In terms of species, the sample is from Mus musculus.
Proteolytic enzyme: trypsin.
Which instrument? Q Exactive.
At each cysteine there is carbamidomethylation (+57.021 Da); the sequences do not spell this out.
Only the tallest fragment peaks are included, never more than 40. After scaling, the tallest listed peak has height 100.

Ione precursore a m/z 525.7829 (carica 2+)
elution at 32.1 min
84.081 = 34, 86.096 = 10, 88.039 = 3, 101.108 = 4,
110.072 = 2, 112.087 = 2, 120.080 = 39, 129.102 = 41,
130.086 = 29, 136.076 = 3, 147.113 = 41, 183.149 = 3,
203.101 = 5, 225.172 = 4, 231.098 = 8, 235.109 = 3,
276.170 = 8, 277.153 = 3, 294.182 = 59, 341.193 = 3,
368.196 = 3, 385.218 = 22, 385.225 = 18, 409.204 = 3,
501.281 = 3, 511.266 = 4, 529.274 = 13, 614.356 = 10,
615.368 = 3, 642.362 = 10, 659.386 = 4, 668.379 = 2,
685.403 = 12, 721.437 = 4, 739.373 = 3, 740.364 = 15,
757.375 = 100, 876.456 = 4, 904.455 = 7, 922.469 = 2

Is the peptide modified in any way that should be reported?
No, there is none to report.

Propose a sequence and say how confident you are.
RIDGSLDFK (99%)

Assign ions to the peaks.
  84.08 immonium K-NH3
  86.10 immonium L/I
  88.04 immonium D
  101.11 immonium K
  112.09 immonium R-NH3
  120.08 immonium F
  129.10 y1-H2O
  130.09 y1-NH3
  147.11 y1
  276.17 y2-H2O
  277.15 y2-NH3
  294.18 y2
  368.20 b3-NH3
  385.22 b3
  409.20 y3
  501.28 a5
  511.27 b5-H2O
  529.27 b5
  642.36 b6
  739.37 b7-H2O
  740.36 b7-NH3
  757.38 b7
  876.46 y8-H2O
  904.46 b8